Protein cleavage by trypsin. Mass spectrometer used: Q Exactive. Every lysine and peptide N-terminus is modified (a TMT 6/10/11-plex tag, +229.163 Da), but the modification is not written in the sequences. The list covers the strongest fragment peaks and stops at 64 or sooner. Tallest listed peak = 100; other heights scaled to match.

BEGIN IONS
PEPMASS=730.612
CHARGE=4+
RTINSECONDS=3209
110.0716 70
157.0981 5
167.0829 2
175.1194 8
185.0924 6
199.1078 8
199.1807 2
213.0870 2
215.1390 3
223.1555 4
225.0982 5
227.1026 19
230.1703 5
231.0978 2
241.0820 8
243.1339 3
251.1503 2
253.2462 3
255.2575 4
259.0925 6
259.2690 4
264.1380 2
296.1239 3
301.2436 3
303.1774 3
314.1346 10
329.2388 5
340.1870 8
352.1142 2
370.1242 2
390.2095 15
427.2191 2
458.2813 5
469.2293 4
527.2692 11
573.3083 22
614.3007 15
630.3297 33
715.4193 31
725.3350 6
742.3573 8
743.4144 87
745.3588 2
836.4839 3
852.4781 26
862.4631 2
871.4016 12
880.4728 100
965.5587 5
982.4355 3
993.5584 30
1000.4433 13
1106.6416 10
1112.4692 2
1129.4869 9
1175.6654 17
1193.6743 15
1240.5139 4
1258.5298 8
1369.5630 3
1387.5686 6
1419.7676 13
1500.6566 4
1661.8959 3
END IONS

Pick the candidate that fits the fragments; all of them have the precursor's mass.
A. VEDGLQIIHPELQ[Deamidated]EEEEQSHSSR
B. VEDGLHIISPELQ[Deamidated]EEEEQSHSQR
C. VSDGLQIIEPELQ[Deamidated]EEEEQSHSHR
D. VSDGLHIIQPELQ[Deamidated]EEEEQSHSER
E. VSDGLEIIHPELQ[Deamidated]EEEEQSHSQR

B = VEDGLHIISPELQ[Deamidated]EEEEQSHSQR. Matched b and y ions stand at 6 for A, 24 for B, 2 for C, 2 for D and 17 for E.

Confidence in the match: very strong, 99%
Fragment ions: 110.0716 Imm-H, 157.0981 int(SP-CO), 167.0829 int(SP-H2O), 175.1194 y1, 185.0924 int(SP), 199.1078 int(PE-CO), 215.1390 int(EL-CO), 223.1555 int(LH-CO), 225.0982 int(SH), 227.1026 int(PE), 230.1703 cleaved tag, 231.0978 int(Q[Deamidated]E-CO), 241.0820 int(Q[Deamidated]E-H2O), 243.1339 int(EL), 251.1503 int(LH), 259.0925 int(Q[Deamidated]E), 264.1380 y4++, 296.1239 int(SPE-H2O), 301.2436 a1, 303.1774 y2, 314.1346 int(SPE), 329.2388 b1, 340.1870 int(PEL), 390.2095 y3, 427.2191 int(ISPE), 458.2813 b2, 469.2293 int(PELQ[Deamidated]), 527.2692 y4, 573.3083 b3, 614.3007 y5, 630.3297 b4, 715.4193 a5, 725.3350 y6-NH3, 742.3573 y6, 743.4144 b5, 852.4781 a6, 862.4631 b6-H2O, 871.4016 y7, 880.4728 b6, 965.5587 a7, 982.4355 y8-H2O, 993.5584 b7, 1000.4433 y8, 1106.6416 b8, 1112.4692 y9-NH3, 1129.4869 y9, 1175.6654 b9-H2O, 1193.6743 b9, 1240.5139 y10-H2O, 1258.5298 y10, 1369.5630 y11-H2O, 1387.5686 y11, 1419.7676 b11, 1500.6566 y12, 1661.8959 b13